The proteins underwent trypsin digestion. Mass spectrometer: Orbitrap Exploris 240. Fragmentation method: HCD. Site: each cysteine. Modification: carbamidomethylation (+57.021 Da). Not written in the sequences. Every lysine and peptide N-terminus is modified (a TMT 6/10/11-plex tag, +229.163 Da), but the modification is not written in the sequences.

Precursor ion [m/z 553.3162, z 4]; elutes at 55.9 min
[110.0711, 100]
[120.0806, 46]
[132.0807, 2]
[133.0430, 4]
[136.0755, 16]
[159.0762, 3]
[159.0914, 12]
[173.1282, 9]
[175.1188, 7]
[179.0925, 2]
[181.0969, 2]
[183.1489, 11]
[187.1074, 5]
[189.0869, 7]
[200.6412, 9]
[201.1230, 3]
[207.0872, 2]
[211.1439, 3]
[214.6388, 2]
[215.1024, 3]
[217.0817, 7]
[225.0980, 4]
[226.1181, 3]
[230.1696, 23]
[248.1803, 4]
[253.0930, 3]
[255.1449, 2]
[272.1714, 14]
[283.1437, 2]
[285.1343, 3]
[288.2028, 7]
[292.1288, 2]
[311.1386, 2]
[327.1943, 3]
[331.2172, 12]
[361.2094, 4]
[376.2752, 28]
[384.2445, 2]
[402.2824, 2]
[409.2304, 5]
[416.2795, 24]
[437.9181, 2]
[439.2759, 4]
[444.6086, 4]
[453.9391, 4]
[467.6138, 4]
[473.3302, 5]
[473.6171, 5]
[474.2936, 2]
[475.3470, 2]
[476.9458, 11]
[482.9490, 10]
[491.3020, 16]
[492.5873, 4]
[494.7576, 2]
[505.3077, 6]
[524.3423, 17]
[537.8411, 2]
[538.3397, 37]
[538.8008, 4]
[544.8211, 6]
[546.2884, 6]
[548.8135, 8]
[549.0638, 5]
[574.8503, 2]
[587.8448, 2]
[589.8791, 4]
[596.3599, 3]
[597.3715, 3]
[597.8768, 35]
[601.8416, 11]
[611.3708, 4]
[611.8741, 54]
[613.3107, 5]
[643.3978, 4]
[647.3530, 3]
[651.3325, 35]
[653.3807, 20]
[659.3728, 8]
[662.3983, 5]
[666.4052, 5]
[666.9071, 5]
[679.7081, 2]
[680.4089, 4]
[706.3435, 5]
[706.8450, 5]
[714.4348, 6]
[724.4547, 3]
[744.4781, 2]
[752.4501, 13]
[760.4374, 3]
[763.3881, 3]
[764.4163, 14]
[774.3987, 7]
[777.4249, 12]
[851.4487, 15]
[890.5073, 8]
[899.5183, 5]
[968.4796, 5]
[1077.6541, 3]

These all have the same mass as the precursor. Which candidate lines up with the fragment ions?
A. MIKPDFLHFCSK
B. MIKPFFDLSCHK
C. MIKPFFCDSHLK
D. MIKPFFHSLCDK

MIKPFFHSLCDK, option D.

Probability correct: 0.99
Annotated peaks: [(376.2752, "y1"), (491.3020, "y2"), (651.3325, "y3"), (764.4163, "y4"), (851.4487, "y5"), (494.7576, "y6++"), (361.2094, "b1"), (474.2936, "b2"), (416.2795, "b3++"), (538.3397, "b5++"), (611.8741, "b6++"), (680.4089, "b7++"), (453.9391, "b7+++"), (482.9490, "b8+++"), (548.8135, "parent-H2O++++"), (549.0638, "parent-NH3++++"), (173.1282, "internal SL-CO"), (201.1230, "internal SL"), (207.0872, "internal HS-H2O"), (225.0980, "internal HS"), (285.1343, "internal FH"), (110.0711, "imm. H"), (120.0806, "imm. F"), (133.0430, "imm. C(cam)"), (230.1696, "tag ion")]